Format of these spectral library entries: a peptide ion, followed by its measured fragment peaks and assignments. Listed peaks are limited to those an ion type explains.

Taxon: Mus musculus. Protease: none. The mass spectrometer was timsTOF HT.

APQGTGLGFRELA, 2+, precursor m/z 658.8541
226.120	70	internal PQ
279.144	80	b3-H2O
297.154	53	b3
354.180	94	b4
384.187	74	internal PQGT
437.214	44	b5-H2O
438.197	69	b5-NH3
455.224	323	b5
473.268	57	y9-H2O^2
488.287	158	y4
495.218	54	b6-NH3
501.764	48	y10-H2O^2
549.280	39	b11-NH3^2
557.797	93	b11^2
565.800	335	y11-H2O^2
574.815	41	y11^2
605.826	49	b12-NH3^2
614.328	368	b12^2
614.828	408	y12-NH3^2
623.334	999	y12^2
635.357	138	y5
649.843	179	precursor-H2O^2
650.341	301	precursor-NH3^2
664.335	44	b8-H2O
682.349	75	b8
692.375	582	y6
805.457	63	y7
829.419	44	b9
862.477	347	y8
963.521	134	y9
1020.547	513	y10
1131.598	62	y11-NH3
1148.607	95	y11
Confidence: very strong, 99%

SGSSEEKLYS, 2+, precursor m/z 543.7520
269.111	175	y2
353.154	96	b7^2
371.230	139	internal EKL
448.171	124	b5
462.717	126	y8-H2O^2
471.730	117	y8^2
482.220	88	b9-H2O^2
510.294	131	y4
577.206	278	b6
639.335	303	y5
705.313	75	b7
750.368	112	y6-H2O
768.382	109	y6
790.393	115	a8
800.379	184	b8-H2O
818.387	999	b8
837.400	113	y7-H2O
855.405	448	y7
942.453	94	y8
981.444	82	b9
999.458	201	y9
Confidence: very strong, 99%